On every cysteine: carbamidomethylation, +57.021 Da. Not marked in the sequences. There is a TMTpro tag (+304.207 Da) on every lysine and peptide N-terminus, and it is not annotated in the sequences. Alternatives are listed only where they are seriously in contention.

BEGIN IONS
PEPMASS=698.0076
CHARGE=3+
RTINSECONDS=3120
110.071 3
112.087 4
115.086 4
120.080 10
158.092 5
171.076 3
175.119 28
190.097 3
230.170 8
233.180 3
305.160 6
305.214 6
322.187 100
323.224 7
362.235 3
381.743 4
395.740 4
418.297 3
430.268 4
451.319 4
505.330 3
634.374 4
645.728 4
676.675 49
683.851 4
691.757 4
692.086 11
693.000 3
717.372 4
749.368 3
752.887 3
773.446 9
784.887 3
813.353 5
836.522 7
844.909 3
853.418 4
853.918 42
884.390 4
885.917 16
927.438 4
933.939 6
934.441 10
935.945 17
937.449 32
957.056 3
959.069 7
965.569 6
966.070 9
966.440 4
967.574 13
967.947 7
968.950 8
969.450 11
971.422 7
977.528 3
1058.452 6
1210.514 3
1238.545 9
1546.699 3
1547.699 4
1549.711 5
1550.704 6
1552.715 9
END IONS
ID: SLERPM(ox)SSASMASDFR, 99%
Mass error: -1.9 ppm | From protein: Sorbin and SH3 domain-containing protein 2 (SORBS2, O94875) | Position in protein: 239-254 | Organism: Homo sapiens | Measured neutral mass: 2091.001 Da
Assignments: 112.087 immonium R-NH3; 120.080 immonium F; 158.092 y1-NH3; 175.119 y1; 305.160 y2-NH3; 305.214 whole tag; 322.187 y2; 395.740 b4++; 505.330 b2; 634.374 b3; 676.675 precursor-CH4SO+++; 683.851 b10++; 749.368 b11++; 773.446 b4-NH3; 784.887 b12++; 813.353 y7; 884.390 y8; 885.917 b14++; 971.422 y9; 1058.452 y10; 1238.545 y12-CH4SO

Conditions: Source species: Homo sapiens. Cleaved with trypsin. How were the spectra acquired? On Orbitrap Exploris 480, using HCD.